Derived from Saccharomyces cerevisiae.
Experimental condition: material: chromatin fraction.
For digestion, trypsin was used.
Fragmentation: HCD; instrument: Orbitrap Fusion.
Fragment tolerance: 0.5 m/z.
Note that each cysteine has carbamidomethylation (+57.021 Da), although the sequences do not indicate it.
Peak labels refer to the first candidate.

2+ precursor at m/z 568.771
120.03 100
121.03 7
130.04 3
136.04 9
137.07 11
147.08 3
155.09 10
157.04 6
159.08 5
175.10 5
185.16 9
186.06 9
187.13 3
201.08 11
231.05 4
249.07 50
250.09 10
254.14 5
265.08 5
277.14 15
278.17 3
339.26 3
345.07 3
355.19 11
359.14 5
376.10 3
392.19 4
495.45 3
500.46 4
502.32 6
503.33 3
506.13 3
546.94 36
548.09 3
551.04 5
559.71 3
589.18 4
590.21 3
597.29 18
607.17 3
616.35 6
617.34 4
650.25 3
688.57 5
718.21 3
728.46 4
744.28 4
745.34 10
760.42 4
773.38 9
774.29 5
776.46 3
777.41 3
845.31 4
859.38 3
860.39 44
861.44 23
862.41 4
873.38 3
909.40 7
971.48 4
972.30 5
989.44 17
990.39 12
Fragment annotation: 155.09 y_1, 254.14 y_2, 355.19 y_3, 502.32 y_4, 616.35 y_5, 745.34 y_6, 860.39 y_7, 989.44 y_8, 277.14 b_2, 392.19 b_3, 137.07 y_1-H2O, 971.48 y_8-H2O, 249.07 a_2, 607.17 a_5, 559.71 prec-H2O++, 861.44 y_7 isotope, 990.39 y_8 isotope
Top candidate: FEDENFTVK(+8) (0.99)
Modified residues: a heavy SILAC label on K9
Share of listed intensity explained: 39%
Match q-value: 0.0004